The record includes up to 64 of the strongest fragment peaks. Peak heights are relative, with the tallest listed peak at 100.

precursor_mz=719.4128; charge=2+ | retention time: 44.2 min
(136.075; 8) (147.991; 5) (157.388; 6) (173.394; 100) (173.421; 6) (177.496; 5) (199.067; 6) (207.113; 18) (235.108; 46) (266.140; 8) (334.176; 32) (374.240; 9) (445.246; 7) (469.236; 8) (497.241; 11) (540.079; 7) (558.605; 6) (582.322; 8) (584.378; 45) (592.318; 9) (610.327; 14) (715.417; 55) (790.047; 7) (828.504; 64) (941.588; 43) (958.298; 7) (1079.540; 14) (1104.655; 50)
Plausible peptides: {"SFVYLLMPIVQK": 0.99}
Monoisotopic mass: 1436.8101 Da
Cleavages seen: 7 of 11
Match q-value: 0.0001
Source protein: DNA polymerase III subunit beta (dnaN, A0A0D8FT37)
Measured neutral mass: 1436.811 Da
Order not fixed by the main ion series: S1-F2, P8-I9, V10-K12
Fragment ions: 828.504 y7+, 715.417 y6+, 1104.655 y9+, 235.108 b2+, 584.378 y5+, 941.588 y8+, 334.176 b3+, 207.113 a2+, 610.327 b5+, 497.241 b4+, 592.318 b5-H2O+, 374.240 y3+, 136.075 immonium Y

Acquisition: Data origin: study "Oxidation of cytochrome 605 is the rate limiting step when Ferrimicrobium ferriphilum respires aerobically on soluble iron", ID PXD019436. Organism: Ferrimicrobium acidiphilum DSM 19497. Proteins were subjected to digestion with trypsin. Acquisition details: instrument Orbitrap Fusion, fragmentation HCD.